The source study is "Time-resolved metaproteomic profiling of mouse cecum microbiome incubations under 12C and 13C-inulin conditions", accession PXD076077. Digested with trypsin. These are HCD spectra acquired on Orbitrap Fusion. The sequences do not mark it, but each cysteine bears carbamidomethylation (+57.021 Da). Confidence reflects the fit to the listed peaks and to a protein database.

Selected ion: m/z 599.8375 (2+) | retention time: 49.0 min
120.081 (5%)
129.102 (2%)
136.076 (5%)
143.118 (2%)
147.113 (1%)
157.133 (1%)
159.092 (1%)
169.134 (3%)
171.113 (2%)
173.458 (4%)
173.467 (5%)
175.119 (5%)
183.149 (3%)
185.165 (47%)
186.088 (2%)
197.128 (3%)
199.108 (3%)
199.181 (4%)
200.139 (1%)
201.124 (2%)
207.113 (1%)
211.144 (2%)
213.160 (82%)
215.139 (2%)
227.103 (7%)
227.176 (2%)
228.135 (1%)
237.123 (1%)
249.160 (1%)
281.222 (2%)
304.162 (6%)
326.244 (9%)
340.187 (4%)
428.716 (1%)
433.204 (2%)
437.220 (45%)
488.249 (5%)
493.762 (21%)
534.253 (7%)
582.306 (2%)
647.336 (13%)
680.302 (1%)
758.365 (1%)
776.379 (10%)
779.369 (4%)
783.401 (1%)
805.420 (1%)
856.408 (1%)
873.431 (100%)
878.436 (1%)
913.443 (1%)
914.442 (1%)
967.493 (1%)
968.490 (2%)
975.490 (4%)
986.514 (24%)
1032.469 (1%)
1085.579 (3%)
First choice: LVIPELTEER
Confidence: 99%
Calculated monoisotopic mass: 1197.6605 Da
Error: -0.0 ppm
Matched intensity: 84%
Bonds covered: 9 of 9
Neutral mass: 1197.660 Da
Order not fixed by the main ion series: none
Peak labels:
873.431  y7
213.160  b2
185.165  a2
437.220  y7^2+
986.514  y8
493.762  y8^2+
647.336  y5
776.379  y6
326.244  b3
227.103  internal-PE
534.253  y4
304.162  y2
175.119  y1
340.187  internal-IPE
199.108  internal-PE-CO
183.149  internal-IP-CO
197.128  internal-LT-H2O
1085.579  y9
211.144  internal-IP
215.139  internal-LT
433.204  y3
856.408  y7-NH3
758.365  y6-H2O